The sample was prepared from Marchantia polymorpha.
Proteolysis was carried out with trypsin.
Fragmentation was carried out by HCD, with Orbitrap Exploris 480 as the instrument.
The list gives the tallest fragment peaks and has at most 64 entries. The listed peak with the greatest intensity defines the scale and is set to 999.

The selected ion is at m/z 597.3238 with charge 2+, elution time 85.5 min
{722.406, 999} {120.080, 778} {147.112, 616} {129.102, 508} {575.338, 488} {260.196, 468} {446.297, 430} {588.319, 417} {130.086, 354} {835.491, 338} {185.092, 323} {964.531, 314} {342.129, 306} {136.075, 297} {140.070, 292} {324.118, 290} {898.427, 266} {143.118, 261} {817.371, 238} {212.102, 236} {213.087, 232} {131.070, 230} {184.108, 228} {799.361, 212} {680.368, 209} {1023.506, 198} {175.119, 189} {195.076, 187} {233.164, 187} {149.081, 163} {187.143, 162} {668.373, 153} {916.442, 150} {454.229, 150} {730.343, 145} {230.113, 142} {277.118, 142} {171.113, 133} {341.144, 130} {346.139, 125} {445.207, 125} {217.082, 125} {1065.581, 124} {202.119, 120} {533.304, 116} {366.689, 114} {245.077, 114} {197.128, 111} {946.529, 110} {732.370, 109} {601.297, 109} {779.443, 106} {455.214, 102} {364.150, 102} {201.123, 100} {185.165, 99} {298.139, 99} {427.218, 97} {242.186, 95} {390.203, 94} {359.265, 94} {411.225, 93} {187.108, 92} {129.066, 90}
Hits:
* QTELFESVLK (high)
Formula: C54H88N12O18
Mass error: -0.8 ppm
Matched intensity: 62%
Protein match: Uncharacterized protein (AXG93_3384s1030, A0A176WEW8)
Position in protein: 1133-1142
Neutral mass: 1192.633 Da
Order not fixed by the main ion series: none
Labelled peaks:
* 120.080 = immonium F
* 129.102 = y1-H2O
* 130.086 = y1-NH3
* 147.112 = y1
* 187.108 = internal-SV
* 202.119 = a2
* 212.102 = b2-H2O
* 213.087 = b2-NH3
* 217.082 = internal-ES
* 230.113 = b2
* 242.186 = y2-H2O
* 260.196 = y2
* 277.118 = internal-FE
* 341.144 = b3-H2O
* 342.129 = b3-NH3
* 346.139 = internal-FES-H2O
* 359.265 = y3
* 364.150 = internal-FES
* 390.203 = internal-ELF
* 446.297 = y4
* 454.229 = b4-H2O
* 455.214 = b4-NH3
* 575.338 = y5
* 588.319 = precursor-H2O^2
* 601.297 = b5-H2O
* 722.406 = y6
* 730.343 = b6-H2O
* 817.371 = b7-H2O
* 835.491 = y7
* 916.442 = b8-H2O
* 946.529 = y8-H2O
* 964.531 = y8
* 1065.581 = y9